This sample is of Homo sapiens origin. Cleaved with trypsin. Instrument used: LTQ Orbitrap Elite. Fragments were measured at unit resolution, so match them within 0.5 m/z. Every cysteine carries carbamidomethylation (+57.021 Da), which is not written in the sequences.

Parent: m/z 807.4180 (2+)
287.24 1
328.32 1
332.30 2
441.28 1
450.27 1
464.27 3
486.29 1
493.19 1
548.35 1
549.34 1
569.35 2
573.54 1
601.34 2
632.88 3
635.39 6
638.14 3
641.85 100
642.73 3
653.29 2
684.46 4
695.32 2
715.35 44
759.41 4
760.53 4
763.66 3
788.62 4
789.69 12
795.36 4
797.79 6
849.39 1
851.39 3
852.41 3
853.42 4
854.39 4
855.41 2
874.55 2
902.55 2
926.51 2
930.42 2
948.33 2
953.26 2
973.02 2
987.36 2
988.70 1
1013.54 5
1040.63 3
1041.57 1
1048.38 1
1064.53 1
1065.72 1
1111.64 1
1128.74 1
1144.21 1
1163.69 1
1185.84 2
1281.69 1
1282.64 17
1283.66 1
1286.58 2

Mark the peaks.
569.35 [y4], 684.46 [y5 +D], 926.51 [y7 +EI], 1013.54 [y8 +S], 1185.84 [y10 +GD], 1282.64 [y11 +P], 641.85 [y11^2], 715.35 [y12^2 +F], 1286.58 [b12], 789.69 [a8], 1283.66 [y11 isotope]

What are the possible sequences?
ALFPGDSEIDQLFR(+6)
Chance of being right: 0.99

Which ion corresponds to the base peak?
The ion observed at m/z 641.85 is y11^2. It represents the last 11 residues (PGDSEIDQLFR), charge 2+.

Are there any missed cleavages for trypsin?
No.

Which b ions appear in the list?
b12.

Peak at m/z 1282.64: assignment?
That peak, m/z 1282.64, is y11: the last 11 residues (PGDSEIDQLFR), charge 1+.